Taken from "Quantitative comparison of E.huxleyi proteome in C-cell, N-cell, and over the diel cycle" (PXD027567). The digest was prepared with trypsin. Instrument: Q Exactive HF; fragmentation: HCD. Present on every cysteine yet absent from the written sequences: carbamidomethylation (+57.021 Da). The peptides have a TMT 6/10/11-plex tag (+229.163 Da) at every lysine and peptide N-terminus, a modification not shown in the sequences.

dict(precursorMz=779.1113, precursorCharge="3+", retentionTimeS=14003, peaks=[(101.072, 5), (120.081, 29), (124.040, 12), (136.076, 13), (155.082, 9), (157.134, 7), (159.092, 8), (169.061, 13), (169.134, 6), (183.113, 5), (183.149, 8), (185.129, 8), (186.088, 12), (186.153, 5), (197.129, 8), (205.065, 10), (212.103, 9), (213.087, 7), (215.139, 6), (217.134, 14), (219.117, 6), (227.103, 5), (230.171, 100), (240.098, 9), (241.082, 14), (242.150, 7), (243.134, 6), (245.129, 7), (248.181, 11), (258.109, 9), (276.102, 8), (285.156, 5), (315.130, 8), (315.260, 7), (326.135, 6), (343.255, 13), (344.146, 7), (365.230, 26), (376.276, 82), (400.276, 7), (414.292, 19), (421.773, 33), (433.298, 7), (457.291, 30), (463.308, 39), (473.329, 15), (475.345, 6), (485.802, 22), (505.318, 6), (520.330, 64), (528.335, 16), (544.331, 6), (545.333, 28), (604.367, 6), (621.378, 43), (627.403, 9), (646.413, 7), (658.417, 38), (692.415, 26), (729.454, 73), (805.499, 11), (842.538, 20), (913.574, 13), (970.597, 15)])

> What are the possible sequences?
LAMIAIAGM[+15.9949]VGQELATGSK
Probability: 0.99

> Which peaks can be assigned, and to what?
- 101.072: Imm-Q
- 157.134: int. IA-CO
- 185.129: int. IA
- 186.088: int. GQ
- 205.065: int. GM[+15.9949]
- 215.139: int. EL-CO
- 230.171: whole tag
- 240.098: int. QE-H2O
- 242.150: int. IAG
- 243.134: int. EL
- 258.109: int. QE
- 276.102: int. AGM[+15.9949]
- 285.156: int. VGQ
- 315.130: int. GQE
- 315.260: a1
- 343.255: b1
- 376.276: y1
- 414.292: b2
- 463.308: y2
- 520.330: y3
- 545.333: b3
- 621.378: y4
- 658.417: b4
- 692.415: y5
- 729.454: b5
- 805.499: y6
- 842.538: b6
- 913.574: b7
- 970.597: b8

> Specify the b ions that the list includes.
b1, b2, b3, b4, b5, b6, b7 and b8.

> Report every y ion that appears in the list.
y1, y2, y3, y4, y5 and y6.

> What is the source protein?
Light harvesting protein (EHUX00137_LOCUS12216, A0A7S3S1H9), residues 222 to 240; number of other genes with the same peptide: 2.